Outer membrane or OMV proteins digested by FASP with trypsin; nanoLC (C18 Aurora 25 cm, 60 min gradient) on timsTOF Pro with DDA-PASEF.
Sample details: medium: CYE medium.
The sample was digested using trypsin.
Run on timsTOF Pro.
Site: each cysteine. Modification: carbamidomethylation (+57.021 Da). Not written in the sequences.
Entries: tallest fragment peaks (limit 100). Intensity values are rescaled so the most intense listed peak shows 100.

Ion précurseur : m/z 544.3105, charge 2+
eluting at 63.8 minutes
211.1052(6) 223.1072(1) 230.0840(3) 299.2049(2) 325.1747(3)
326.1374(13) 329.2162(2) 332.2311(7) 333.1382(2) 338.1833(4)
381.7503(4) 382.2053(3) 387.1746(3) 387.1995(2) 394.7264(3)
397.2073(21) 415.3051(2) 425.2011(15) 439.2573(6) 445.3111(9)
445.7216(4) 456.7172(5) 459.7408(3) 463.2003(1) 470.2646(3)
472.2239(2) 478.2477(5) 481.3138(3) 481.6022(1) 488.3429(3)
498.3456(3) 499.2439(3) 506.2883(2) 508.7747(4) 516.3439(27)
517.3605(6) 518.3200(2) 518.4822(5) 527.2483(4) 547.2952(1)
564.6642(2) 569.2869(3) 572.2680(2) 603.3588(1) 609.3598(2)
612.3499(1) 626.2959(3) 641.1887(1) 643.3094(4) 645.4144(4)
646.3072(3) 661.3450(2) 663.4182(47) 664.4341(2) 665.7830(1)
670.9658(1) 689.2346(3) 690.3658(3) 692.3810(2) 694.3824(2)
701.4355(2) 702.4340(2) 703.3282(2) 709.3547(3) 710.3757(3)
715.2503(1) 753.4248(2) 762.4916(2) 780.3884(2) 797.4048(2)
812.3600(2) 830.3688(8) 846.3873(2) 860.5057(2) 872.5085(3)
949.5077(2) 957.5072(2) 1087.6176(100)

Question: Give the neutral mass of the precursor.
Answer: From (m/z − 1.00728) × 2 we get 1086.606 Da.

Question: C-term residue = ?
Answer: Lysine, i.e. K.

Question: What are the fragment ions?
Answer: 332.23 is y3+, 445.31 is y4+, 516.34 is y5+, 663.42 is y6+, 762.49 is y7+, 381.75 is y7++, 439.26 is y8++, 211.11 is b2+, 326.14 is b3+, 425.20 is b4+, 572.27 is b5+, 643.31 is b6+, 397.21 is a4+, 1087.62 is p+, 299.20 is internal-IGK

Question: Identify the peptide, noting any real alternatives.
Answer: [Gln->pyro-Glu]-QVDVFAIGKK (secure, 99%)

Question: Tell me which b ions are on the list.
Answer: b2, b3, b4, b5 and b6.

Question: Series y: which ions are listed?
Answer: y3, y4, y5, y6, y7 and y8.